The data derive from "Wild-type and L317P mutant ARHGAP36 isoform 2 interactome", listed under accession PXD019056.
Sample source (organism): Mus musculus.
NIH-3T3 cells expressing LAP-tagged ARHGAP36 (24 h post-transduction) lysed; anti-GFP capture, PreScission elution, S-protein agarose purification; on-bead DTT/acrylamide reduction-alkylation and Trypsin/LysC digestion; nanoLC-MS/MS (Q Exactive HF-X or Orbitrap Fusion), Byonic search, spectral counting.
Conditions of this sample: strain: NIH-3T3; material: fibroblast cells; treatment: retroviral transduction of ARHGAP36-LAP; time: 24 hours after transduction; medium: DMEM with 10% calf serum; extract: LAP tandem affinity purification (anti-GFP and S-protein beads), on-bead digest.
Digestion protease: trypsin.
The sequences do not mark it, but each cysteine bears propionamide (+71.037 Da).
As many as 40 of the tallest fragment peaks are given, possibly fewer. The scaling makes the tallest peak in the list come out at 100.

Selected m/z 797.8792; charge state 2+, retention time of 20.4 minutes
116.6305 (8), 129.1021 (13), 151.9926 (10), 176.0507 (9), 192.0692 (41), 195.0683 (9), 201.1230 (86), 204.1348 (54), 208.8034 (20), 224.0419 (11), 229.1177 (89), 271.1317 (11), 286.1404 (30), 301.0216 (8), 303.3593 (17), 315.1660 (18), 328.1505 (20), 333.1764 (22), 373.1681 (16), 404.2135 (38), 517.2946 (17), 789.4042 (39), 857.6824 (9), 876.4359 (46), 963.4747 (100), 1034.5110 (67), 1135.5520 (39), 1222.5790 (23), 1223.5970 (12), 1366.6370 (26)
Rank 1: VEGSSTASSGSQLAEGK
Confidence: 0.99
Elemental formula: C63H107N19O29 | Theoretical neutral mass: 1593.7482 Da | Share of listed intensity explained: 80% | Bonds covered: 12 of 16 | Protein match: Constitutive coactivator of PPAR-gamma-like protein 1 (FAM120A, Q6A0A9) | Observed mass: 1593.744 Da | Residues the ladder does not order: V1-E2, G10-Q12, G16-K17
Identified fragments: 129.10: y1-H2O; 201.12: a2; 204.13: y2; 229.12: b2; 286.14: b3; 315.17: y3-H2O; 333.18: y3; 373.17: b4; 404.21: y4; 517.29: y5; 789.40: y8; 876.44: y9; 963.47: y10; 1034.51: y11; 1135.55: y12; 1222.58: y13; 1366.64: y15